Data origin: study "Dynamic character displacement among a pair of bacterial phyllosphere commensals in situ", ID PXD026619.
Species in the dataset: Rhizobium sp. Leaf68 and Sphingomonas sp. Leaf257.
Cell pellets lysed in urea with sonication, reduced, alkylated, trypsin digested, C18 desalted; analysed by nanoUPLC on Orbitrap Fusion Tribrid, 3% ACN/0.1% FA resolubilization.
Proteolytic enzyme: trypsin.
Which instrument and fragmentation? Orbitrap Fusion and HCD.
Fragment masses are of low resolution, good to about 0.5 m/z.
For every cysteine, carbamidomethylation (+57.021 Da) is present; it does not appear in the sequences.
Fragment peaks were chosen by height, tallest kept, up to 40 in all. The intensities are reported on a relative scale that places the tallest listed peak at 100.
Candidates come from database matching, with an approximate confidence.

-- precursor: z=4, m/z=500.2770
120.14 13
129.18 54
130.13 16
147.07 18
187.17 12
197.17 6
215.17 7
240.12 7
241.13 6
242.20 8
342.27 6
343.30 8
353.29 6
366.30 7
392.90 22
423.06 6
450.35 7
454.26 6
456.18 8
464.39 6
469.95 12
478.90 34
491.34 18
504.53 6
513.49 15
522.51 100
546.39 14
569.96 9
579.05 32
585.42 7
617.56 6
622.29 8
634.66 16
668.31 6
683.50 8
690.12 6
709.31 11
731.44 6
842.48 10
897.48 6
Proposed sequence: LKTLEEQLSGDTHGLTKK
Confidence in the match: 0.99
Modifications: none; Chemical formula: C86H148N24O30; Explained intensity: 64%; Precursor neutral mass: 1997.079 Da
Fragment ions: y(10)++ = 522.51 | y(1)-H2O = 129.18 | y(9)++ = 478.90 | y(11)++ = 579.05 | y(7)++ = 392.90 | y(1) = 147.07 | y(10)-H2O++ or b(9)-NH3++ = 513.49 | y(5) = 546.39 | y(9)-H2O++ = 469.95 | b(7) = 842.48 | b(2) = 242.20 | b(3) = 343.30 | y(6) = 683.50 | b(5) = 585.42 | y(8)++ = 450.35 | y(6)++ = 342.27